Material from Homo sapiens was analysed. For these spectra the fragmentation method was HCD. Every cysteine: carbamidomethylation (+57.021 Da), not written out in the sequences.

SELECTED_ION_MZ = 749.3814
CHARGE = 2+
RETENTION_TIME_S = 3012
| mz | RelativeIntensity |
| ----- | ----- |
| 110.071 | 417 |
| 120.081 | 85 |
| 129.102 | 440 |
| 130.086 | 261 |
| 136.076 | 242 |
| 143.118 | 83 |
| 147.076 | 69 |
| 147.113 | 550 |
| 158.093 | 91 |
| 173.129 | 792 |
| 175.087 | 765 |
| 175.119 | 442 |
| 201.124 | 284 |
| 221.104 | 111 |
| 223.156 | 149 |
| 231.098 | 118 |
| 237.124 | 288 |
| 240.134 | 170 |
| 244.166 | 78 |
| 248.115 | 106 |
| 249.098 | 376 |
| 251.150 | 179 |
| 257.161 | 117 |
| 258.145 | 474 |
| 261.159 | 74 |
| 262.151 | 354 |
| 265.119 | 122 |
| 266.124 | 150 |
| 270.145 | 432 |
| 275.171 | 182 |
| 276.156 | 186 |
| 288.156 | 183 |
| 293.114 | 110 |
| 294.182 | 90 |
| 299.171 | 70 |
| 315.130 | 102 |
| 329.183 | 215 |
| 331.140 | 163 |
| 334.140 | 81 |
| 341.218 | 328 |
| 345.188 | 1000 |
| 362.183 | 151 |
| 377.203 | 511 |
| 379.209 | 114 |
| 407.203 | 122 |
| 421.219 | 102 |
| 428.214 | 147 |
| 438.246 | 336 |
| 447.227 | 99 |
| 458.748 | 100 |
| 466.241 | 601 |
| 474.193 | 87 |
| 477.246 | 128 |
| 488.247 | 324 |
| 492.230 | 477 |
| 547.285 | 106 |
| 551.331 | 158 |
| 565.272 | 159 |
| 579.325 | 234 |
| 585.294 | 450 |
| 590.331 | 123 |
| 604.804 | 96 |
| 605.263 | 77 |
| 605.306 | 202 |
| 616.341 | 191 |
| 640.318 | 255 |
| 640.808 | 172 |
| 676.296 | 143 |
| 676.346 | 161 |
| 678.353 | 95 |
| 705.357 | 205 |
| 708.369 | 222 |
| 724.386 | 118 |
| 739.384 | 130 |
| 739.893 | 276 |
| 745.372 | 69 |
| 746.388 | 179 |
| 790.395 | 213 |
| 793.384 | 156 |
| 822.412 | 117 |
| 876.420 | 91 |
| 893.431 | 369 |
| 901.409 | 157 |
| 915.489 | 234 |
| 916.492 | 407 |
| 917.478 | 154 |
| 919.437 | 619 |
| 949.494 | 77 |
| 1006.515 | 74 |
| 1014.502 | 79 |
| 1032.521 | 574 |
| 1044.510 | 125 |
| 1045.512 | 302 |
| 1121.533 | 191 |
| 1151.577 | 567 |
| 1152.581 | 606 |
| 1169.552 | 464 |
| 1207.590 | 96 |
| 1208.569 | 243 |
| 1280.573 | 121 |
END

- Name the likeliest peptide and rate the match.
  SIQHIQ(+0.98)NAIDTEK
Chance of being right: 99%

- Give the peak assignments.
  173.129: a2, 919.437: y8, 1152.581: y10-H2O+i, 466.241: b4, 1032.521: y9, 1151.577: y10-H2O, 147.113: y1, 377.203: y3, 492.230: y4, 258.145: y2-H2O, 585.294: y10^2, 129.102: y1-H2O, 110.071: imm. H, 438.246: a4, 201.124: b2, 130.086: y1-NH3, 640.318: y11-H2O^2, 579.325: b5, 708.369: b6, 329.183: b3, 790.395: y7, 276.156: y2, 640.808: y11-NH3^2, 676.346: y6, 551.331: a5, 428.214: internal-IQ(+0.98)NA, 822.412: b7, 379.209: internal-IQH, 315.130: internal-Q(+0.98)NA, 447.227: b8^2, 876.420: b8-NH3, 1014.502: y9-H2O, 299.171: internal-NAI

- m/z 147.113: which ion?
  Ion: y1. m/z: 147.113. Corresponds to the last residue (K), charge 1+.

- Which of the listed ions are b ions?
  b2, b3, b4, b5, b6, b7 and b8.